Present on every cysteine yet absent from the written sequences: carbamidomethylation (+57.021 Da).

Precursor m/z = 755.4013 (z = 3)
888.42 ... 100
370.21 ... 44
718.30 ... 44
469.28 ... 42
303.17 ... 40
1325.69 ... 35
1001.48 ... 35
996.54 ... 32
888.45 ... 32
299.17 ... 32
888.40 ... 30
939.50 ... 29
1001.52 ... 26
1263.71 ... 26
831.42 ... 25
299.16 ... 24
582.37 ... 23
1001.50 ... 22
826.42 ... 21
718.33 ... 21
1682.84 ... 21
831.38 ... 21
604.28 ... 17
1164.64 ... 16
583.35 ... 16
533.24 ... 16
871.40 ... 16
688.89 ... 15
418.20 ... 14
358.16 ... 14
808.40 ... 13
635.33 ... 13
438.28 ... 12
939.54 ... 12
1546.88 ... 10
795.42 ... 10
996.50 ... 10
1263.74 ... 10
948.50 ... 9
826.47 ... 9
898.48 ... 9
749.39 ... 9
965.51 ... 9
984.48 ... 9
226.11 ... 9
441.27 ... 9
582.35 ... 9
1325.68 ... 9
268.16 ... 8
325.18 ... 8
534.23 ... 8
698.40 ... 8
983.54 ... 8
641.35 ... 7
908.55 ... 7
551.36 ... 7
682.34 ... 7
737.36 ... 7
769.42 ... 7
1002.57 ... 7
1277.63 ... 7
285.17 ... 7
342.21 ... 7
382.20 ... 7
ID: AVQAVLDEIGPAVIGLNADDQR
Estimated confidence: 99%
Molecular formula: C97H162N28O34 | Backbone bonds with an ion: 14 of 21 | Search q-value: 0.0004
Peak identities: y(2) 303.17 | y(3) 418.20 | y(5) 604.28 | y(6) 718.30 | y(8) 888.42 | y(9) 1001.50 | y(13) 1325.68 | y(16) 1682.84 | b(3) 299.17 | b(4) 370.21 | b(5) 469.28 | b(6) 582.37 | b(8) 826.42 | b(9) 939.50 | b(10) 996.54 | b(12) 1164.64 | b(13) 1263.71 | b(16) 1546.88 | y(8)-NH3 871.40 | y(9)-NH3 984.48 | b(8)-H2O 808.40 | precursor-H2O³⁺ 749.39 | int(IGP) 268.16 | int(PAVIGL) 551.36

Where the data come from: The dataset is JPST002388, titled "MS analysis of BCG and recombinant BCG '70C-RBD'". The enzyme used for digestion was trypsin. Instrument = TripleTOF 5600.